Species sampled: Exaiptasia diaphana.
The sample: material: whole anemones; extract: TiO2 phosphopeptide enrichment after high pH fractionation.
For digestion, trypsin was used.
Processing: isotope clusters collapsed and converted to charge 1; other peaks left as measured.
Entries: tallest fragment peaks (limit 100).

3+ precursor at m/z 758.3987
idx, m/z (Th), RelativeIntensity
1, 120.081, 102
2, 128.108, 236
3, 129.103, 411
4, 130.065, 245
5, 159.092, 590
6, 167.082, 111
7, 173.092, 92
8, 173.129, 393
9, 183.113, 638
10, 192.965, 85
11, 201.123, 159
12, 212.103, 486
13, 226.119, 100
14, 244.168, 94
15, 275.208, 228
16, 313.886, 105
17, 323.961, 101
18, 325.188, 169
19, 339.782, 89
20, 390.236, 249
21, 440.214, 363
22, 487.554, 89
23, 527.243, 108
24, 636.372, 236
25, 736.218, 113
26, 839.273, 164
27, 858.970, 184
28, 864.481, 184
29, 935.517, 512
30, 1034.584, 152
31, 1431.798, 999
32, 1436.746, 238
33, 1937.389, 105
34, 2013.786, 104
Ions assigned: 275.21 (y2), 390.24 (y3), 636.37 (y5), 864.48 (y7), 935.52 (y8), 1034.58 (y9), 1436.75 (y12), 201.12 (b2), 129.10 (y1-18), 183.11 (b2-18), 173.13 (a2), 244.17 (a3), 173.09 (internal-TA), 212.10 (internal-PN), 226.12 (internal-AGP), 325.19 (internal-PNL), 440.21 (internal-PNLD), 120.08 (imm. F), 159.09 (imm. W)
Best candidate: VTAGPSPNLDWTVAVEFVDKK
Probability correct: 90%
Molecular formula: C104H161N25O32
Calculated monoisotopic mass: 2272.1739 Da
Precursor mass error: +0.1 ppm
Bonds covered: 8 of 20
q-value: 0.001